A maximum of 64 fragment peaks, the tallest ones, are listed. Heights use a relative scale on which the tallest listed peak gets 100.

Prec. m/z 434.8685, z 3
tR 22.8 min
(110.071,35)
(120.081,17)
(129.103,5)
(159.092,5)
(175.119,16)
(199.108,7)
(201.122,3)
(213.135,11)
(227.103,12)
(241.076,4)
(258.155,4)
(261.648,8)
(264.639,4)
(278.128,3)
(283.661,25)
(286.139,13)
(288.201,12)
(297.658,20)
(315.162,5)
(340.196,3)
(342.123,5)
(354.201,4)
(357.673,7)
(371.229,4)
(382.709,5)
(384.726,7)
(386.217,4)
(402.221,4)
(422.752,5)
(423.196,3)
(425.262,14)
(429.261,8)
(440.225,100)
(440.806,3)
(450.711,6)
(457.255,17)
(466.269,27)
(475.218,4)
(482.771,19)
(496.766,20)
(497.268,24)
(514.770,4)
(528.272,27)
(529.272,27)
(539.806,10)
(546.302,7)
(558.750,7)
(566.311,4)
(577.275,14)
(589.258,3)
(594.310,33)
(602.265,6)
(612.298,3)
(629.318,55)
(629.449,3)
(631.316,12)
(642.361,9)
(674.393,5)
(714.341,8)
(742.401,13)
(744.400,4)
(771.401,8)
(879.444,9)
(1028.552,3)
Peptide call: VSTDWHGLECR [0.90]
Calculated mass: 1301.5823 Da; Precursor error: +1.1 ppm; Intensity explained: 14%; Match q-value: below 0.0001; Source protein: PDZ domain-containing protein (Amuc_2107, B2UPN8); Protein's organism: Akkermansia muciniphila
What each peak is:
Imm-H	110.071
Imm-W	159.092
y1+	175.119
y2+	278.128
y6++	357.673
y7++	450.711
y9++	558.750
y5+	577.275
b5+	589.258
y10++	602.265
y6+	714.341
Further peaks fit a co-eluting peptide: TRQAHIGDIITCHIR [z=4] - b2+ 258.155, y2+ 288.201, b3+ 386.217, y3+ 425.262, b4+ 457.255, y4+ 528.272, b5+ 594.310, y5+ 629.318, y6+ 742.401, b8+ 879.444

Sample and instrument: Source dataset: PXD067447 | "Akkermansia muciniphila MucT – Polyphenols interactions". Organism: Akkermansia muciniphila ATCC BAA-835. The peptides come from proteins digested with trypsin. The measurements used Orbitrap Exploris 480 as the mass spectrometer and HCD for fragmentation.